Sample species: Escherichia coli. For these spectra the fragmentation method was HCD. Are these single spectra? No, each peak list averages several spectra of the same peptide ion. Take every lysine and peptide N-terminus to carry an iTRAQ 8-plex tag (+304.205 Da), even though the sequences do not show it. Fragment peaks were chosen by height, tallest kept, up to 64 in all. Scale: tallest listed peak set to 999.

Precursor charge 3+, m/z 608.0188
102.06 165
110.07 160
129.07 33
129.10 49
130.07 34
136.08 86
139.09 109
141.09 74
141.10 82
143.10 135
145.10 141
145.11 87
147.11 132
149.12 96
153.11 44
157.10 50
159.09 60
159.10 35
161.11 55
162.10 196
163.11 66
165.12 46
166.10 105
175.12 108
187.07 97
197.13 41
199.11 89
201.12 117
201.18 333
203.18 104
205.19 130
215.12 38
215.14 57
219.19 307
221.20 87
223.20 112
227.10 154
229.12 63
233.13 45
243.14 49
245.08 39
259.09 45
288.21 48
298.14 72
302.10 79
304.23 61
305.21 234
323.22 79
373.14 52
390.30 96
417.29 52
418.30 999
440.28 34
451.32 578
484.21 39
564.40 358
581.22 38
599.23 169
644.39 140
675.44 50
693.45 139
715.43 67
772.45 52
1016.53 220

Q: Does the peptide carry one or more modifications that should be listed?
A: None.

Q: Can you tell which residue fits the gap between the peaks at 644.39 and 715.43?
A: The two peaks differ by 71.04; this matches alanine (A), residue mass 71.04.

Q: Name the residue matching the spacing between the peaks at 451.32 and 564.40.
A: That is a gap of 113.08, so it matches leucine or isoleucine (L/I) (residue mass 113.08).

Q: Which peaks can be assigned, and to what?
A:
- 451.32: y1+ +K
- 564.40: y2+ +L
- 693.45: y3+ +E
- 418.30: b1+ +L
- 644.39: b3+ +PE
- 715.43: b4+ +A
- 772.45: b5+ +G
- 1016.53: b7+ +ED
- 675.44: y3-H2O+
- 390.30: a1+
- 298.14: internal PEA
- 302.10: internal GED
- 373.14: internal AGED
- 484.21: internal PEAGE
- 599.23: internal PEAGED
- 102.06: imm. E
- 305.21: whole tag

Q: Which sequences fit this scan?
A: LPEAGEDLELK, almost certain

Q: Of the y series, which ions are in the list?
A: y1, y2 and y3.

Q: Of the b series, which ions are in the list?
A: b1, b3, b4, b5 and b7.